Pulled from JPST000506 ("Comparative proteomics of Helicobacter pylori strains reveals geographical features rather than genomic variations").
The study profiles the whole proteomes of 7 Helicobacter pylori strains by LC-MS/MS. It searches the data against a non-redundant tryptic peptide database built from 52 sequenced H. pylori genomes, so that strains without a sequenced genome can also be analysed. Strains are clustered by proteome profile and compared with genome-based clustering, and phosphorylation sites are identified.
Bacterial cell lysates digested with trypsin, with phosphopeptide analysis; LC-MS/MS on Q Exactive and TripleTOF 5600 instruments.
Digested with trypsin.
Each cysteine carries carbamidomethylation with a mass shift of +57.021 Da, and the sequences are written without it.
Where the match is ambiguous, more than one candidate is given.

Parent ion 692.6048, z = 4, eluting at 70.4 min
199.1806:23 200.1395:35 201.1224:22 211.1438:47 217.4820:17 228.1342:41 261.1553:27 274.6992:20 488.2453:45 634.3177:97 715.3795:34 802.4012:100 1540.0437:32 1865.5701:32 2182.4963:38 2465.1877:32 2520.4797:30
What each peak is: y4 at 488.2453, y6 at 715.3795, y7 at 802.4012, b2 at 228.1342, a2 at 200.1395
Candidates:
* NLNCVLNAHFSLQNINISLNPSER | 0.60